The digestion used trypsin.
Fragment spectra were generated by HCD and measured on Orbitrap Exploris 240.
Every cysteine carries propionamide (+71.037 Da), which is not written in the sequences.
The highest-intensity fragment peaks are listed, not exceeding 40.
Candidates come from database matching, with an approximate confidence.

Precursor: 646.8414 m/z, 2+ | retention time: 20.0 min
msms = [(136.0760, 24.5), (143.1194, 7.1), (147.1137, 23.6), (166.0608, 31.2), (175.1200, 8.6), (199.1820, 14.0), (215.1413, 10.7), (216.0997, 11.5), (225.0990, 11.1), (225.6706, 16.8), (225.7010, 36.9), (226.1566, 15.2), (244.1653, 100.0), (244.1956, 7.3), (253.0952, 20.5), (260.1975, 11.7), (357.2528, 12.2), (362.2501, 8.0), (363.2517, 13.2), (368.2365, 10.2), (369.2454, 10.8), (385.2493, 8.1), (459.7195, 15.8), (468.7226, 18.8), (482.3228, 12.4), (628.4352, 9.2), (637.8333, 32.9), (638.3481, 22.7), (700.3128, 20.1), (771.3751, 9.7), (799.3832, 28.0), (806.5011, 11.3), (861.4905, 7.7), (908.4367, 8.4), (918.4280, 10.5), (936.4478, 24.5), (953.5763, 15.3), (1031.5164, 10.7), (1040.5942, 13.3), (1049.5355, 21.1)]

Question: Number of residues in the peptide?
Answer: Peptide length = 11 residues.

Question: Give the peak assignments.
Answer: 147.11 = y1, 166.06 = b1, 225.10 = a2, 226.16 = y2-18, 244.17 = y2, 253.10 = b2, 357.25 = y3, 459.72 = b8-18^2, 468.72 = b8^2, 637.83 = parent-18^2, 700.31 = b6, 799.38 = b7, 806.50 = y7, 918.43 = b8-18, 936.45 = b8, 953.58 = y8, 1031.52 = b9-18, 1040.59 = y9, 1049.54 = b9

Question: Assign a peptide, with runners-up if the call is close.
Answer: (+27.99)-HSSFVNVHLPK
Reliability: 85%

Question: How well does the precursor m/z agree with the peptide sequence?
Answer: Error in ppm: +0.7 (calculated m/z 646.8409).

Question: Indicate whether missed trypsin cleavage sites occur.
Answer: Zero.